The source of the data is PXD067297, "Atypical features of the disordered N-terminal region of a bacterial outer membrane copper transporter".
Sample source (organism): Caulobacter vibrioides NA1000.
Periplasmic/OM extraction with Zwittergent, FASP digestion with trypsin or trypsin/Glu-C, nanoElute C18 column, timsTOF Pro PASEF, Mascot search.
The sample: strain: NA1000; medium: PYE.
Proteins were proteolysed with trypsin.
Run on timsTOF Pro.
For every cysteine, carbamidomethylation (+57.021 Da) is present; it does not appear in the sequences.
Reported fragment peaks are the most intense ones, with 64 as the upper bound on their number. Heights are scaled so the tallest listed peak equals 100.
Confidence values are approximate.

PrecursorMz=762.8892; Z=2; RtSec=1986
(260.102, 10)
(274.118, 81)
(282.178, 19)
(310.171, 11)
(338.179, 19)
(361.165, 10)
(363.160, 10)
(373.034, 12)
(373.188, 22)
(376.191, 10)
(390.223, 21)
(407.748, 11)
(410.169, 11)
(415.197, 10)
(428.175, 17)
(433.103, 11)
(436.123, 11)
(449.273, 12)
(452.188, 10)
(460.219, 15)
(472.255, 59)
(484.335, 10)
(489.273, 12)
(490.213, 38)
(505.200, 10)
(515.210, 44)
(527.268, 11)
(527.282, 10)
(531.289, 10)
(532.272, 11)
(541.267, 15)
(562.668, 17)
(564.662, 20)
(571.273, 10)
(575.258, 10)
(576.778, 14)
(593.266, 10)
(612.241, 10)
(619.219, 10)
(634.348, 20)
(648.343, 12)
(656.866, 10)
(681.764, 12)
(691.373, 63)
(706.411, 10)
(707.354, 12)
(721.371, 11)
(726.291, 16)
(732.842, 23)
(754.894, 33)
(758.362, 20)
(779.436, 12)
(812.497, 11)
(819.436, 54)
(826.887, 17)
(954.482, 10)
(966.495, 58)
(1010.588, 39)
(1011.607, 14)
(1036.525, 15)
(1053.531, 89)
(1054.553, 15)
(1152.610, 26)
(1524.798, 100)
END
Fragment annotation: y6 at 634.348 | y7 at 691.373 | y8 at 819.436 | y9 at 966.495 | y10 at 1053.531 | y10^2+ at 527.268 | y11 at 1152.610 | b2 at 274.118 | b3 at 373.188 | b4 at 472.255
Proposed sequence: ICVVSFQGSTVTAR
Certainty: confident, 99%
Mods: only the fixed ones
Elemental formula: C65H109N19O21S
Theoretical neutral mass: 1523.7766 Da
Mass error: -8.4 ppm
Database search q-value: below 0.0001
Source protein: DUF1800 domain-containing protein (CCNA_02497, A0A0H3CAT6)
Neutral mass: 1523.764 Da